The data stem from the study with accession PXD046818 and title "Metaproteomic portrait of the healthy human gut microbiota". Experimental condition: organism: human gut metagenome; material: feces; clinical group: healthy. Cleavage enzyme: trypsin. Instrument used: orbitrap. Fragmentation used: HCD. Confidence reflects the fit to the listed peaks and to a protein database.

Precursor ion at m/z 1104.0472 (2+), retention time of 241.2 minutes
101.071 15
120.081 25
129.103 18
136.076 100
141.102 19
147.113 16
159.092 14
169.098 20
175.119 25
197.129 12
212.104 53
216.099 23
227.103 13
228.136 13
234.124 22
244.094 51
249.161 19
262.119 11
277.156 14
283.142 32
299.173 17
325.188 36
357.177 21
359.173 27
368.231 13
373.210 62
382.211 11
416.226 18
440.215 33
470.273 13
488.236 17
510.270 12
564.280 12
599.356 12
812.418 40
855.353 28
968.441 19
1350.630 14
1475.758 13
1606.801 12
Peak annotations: 147.113 (y1), 373.210 (y3), 488.236 (y4), 812.418 (y7), 1350.630 (y12), 169.098 (b2), 283.142 (b3), 129.103 (y1-H2O), 564.280 (b6-NH3), 141.102 (a2), 299.173 (internal LGQ), 325.188 (internal PNL), 382.211 (internal PNLG), 440.215 (internal PNLD), 510.270 (internal PNLGQ), 101.071 (Q immonium), 120.081 (F immonium), 136.076 (Y immonium)
Proposed sequence: APNLGQLYGFYGNPNLDPEK (0.90)
Mods: none
Formula: C101H147N25O31
Precursor error: +4.7 ppm
Bonds covered: 7 of 19
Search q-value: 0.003
Neutral mass: 2206.080 Da
Order not fixed by the main ion series: A1-P2, L4-Y8, G9-N13, P14-L16, P18-E19